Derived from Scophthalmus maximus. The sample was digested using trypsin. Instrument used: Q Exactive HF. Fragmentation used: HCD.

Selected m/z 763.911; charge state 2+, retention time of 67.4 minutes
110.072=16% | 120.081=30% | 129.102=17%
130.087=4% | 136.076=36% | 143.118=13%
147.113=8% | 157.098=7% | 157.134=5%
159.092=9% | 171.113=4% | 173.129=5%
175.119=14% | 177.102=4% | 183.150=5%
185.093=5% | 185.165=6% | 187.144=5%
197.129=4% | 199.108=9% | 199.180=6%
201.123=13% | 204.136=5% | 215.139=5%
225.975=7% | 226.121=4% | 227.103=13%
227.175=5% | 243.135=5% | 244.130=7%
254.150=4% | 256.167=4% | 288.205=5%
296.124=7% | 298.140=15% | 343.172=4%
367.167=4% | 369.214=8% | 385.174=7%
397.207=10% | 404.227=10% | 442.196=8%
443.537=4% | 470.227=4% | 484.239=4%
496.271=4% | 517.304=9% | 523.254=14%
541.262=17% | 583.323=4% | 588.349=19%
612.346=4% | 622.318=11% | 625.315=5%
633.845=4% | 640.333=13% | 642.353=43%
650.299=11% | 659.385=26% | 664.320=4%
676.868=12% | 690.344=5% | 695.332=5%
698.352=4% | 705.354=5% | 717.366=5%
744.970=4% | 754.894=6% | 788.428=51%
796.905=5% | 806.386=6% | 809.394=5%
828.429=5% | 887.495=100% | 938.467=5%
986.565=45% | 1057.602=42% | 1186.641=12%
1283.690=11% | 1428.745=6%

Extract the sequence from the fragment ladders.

A neutral mass of 1525.807 Da follows from the precursor at m/z 763.911 with charge 2+.

y ions, from the C-terminus, starting at water plus a proton (19.018):
y1 175.119: +156.101 = R
y ion 404.227: +229.108 = a mass that would fit Q + T
y ion 517.304: +113.077 = L/I
y ion 588.349: +71.045 = A
y ion 659.385: +71.036 = A
y ion 788.428: +129.043 = E
y ion 887.495: +99.067 = V
y ion 986.565: +99.070 = V
y ion 1057.602: +71.037 = A
y ion 1186.641: +129.039 = E
y ion 1283.690: +97.049 = P
From the last y ion to the intact peptide (MH+): 243.12 = a mass that would fit D + K, or R + S

With a proton (1.007) as the starting point, the b ladder from the N-terminus reads:
b ion 157.098: +156.091 = a mass that would fit R, or G + V
b ion 244.130: +87.032 = S
b ion 470.227: +226.097 = a mass that would fit E + P
b ion 541.262: +71.035 = A
b ion 640.333: +99.071 = V

That gives [156.091]SPEAVVEAAL[229.108]R; these steps do not settle the rest. L is written for L/I.

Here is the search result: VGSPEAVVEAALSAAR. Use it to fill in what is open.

VG accounts for the 156.091 gap (calc. 156.090).
SAA accounts for the 229.108 gap (calc. 229.106).
Peptide mass: 1525.810 Da (calculated).

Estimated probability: 99%
Ion assignments: 175.119 = y1; 404.227 = y4; 517.304 = y5; 588.349 = y6; 659.385 = y7; 788.428 = y8; 887.495 = y9; 986.565 = y10; 1057.602 = y11; 1186.641 = y12; 1283.690 = y13; 642.353 = y13++; 157.098 = b2; 244.130 = b3; 470.227 = b5; 541.262 = b6; 640.333 = b7; 633.845 = y13-NH3++; 676.868 = y14-H2O++; 226.121 = b3-H2O; 523.254 = b6-H2O; 622.318 = b7-H2O; 129.102 = a2; 143.118 = internal AV-CO; 171.113 = internal AV; 173.129 = internal LS-CO; 185.093 = internal SP; 199.108 = internal PE-CO; 201.123 = internal LS; 227.103 = internal PE; 256.167 = internal AAL; 298.140 = internal PEA; 385.174 = internal SPEA; 397.207 = internal PEAV